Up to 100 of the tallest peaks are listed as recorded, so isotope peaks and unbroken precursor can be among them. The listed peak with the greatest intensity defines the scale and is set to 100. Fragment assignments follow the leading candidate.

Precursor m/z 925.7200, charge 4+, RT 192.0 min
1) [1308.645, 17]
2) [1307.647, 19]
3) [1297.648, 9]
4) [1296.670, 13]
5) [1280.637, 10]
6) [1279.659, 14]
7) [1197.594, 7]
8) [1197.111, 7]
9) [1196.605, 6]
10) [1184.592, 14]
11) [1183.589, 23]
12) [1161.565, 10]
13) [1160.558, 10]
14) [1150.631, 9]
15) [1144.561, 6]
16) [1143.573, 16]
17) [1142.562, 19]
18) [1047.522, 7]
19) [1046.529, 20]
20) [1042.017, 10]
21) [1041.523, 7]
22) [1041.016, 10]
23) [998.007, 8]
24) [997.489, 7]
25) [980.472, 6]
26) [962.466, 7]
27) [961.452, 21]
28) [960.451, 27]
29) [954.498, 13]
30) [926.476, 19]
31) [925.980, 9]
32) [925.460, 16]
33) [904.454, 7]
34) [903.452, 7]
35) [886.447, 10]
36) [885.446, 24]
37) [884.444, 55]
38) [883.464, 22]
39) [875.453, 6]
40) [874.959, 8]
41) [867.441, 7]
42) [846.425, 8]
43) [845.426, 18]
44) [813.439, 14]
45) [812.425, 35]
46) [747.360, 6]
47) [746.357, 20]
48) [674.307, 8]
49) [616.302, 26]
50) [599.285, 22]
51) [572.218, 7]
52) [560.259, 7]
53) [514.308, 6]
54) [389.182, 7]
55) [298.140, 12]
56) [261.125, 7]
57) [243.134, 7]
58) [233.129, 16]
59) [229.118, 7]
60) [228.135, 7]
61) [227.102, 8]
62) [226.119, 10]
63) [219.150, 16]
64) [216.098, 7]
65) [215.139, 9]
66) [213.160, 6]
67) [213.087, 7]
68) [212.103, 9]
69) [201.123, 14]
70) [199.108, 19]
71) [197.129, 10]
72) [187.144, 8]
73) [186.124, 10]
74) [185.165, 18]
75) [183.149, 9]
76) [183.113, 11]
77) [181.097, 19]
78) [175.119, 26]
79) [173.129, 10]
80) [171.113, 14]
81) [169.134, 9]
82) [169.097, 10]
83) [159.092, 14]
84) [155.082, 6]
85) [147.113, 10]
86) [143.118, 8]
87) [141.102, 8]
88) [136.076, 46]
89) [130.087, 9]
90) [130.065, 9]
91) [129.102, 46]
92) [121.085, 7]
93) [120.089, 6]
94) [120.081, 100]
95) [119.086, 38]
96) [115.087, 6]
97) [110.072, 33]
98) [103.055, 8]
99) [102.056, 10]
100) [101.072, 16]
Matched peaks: y1 +R = 175.119; y5 = 616.302; y7 +PV = 812.425; y8 +A = 883.464; y9 +Y = 1046.529; y10 +H = 1183.589; y11 +I = 1296.670; y16 2+ = 874.959; y17 2+ +G = 903.452; y19 2+ +ST = 997.489; y20 2+ +S = 1041.016; y23 2+ +PTI = 1196.605; y33 4+ = 886.447; b5 = 599.285; b6 +F = 746.357; b7 +V = 845.426; b8 +D = 960.451; b10 +LS = 1160.558; b11 +F = 1307.647; y11-NH3 = 1279.659; b10-H2O = 1142.562; AP-CO internal = 141.102; GP internal = 155.082; AP internal = 169.097; PV-CO internal = 169.134; PT-CO internal = 171.113; LS-CO internal = 173.129; PT-H2O internal = 181.097; LS-H2O internal = 183.113; TI-CO internal = 187.144; PV internal = 197.129; PT internal = 199.108; LS internal = 201.123; PN internal = 212.103; TI internal = 215.139; TN internal = 216.098; PE internal = 227.102; DL internal = 229.118; immonium Q = 101.072; immonium E = 102.056; immonium H = 110.072; immonium F = 120.081; immonium Y = 136.076; immonium F isotope = 121.085; b6 isotope = 747.360; b7 isotope = 846.425; b8 isotope = 961.452; y20 2+ isotope = 1041.523; y20 2+ 2nd isotope = 1042.017; b10-H2O isotope = 1143.573; b10 isotope = 1161.565; y10 isotope = 1184.592; y23 2+ isotope = 1197.111; b11 isotope = 1308.645
Hits:
1. RQQADFVDLSFPTISSTGPNGAIIHYAPVPETNR picked at isotope +1	strong
Mods: none
Formula: C164H252N46O52
Theoretical neutral mass: 3697.8489 Da
Share of listed intensity explained: 61%
Bonds covered: 18 of 33
From protein: Xaa-Pro aminopeptidase 1 (XPNPEP1, Q9NQW7)
Position in protein: 371-404
Precursor neutral mass: 3698.851 Da (M+1 peak)
Residues whose order the peaks leave open: Q2-D5, L9-S10, P12-I14, S16-T17, P19-I23, P28-V29, P30-N33

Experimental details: Sample: Homo sapiens. Experimental condition: material: peripheral blood mononuclear cells; treatment: inflammatory stimulation plus dexamethasone; extract: cytoplasmic proteins. The digesting enzyme was trypsin. Fragmentation was carried out by HCD.